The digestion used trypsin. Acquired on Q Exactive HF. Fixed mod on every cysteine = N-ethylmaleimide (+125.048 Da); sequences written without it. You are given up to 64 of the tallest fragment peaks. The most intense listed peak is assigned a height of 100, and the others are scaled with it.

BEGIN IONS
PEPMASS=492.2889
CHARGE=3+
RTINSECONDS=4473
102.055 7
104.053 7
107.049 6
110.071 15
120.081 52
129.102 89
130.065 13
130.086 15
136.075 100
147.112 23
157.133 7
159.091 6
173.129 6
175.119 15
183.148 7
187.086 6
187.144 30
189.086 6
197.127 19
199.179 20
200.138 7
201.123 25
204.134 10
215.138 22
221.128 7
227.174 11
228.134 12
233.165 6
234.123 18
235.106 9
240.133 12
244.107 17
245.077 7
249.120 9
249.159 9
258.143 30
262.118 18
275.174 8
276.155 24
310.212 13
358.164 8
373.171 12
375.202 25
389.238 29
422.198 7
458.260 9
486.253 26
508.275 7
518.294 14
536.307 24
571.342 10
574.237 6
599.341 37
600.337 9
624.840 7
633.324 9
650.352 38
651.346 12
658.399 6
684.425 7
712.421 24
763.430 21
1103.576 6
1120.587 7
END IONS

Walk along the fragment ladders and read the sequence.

Given a precursor m/z of 492.2889 and a charge of 3+, the neutral mass equals 1473.845 Da.

Starting from water plus a proton (19.018), the y series reads from the C-terminus:
y1 147.112: +128.094 = K
y2 276.155: +129.043 = E
y3 389.238: +113.083 = L/I
y4 536.307: +147.069 = F
y5 650.352: +114.045 = N
y6 763.430: +113.078 = L/I
y? 1120.587: +357.157 = a stretch of undetermined residues
Taking the last y ion from MH+ leaves 354.27 = a stretch of undetermined residues

b ladder, starting at 1.007 for a proton, read from the N-terminus:
b2 227.174: +226.167 = possibly L/I + L/I
b? 599.341: +372.167 = possibly W + W
b? 712.421: +113.080 = L/I

b 227.174 plus y 1120.587 differs from the neutral mass plus two protons by 128.10 = K
b 599.341 plus y 1120.587 differs from the neutral mass plus two protons by 244.07 = a gap, perhaps D + E, or M(+15.99) + P

Reading, N- to C-terminus: [226.167]K[244.07]LLNFLEK (unresolved stretches are given as masses). I and L are not distinguished.

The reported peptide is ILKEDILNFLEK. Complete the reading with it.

The gap of 226.167 is IL, calculated 226.168.
The gap of 244.07 is ED, calculated 244.070.
Whole peptide: calculated 1473.844 Da, measured 1473.845.

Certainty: near certain
Peak assignments:
129.102 y1-H2O+
120.081 imm(F)
650.352 y5+
599.341 b5+
258.143 y2-H2O+
389.238 y3+
486.253 int LKED
375.202 int LNF
276.155 y2+
536.307 y4+
712.421 b6+
147.112 y1+
763.430 y6+
199.179 a2+
130.086 y1-NH3+
518.294 y4-H2O+
373.171 int KED
227.174 b2+
571.342 a5+
633.324 y5-NH3+
684.425 a6+
102.055 imm(E)
624.840 y10++
1120.587 y9+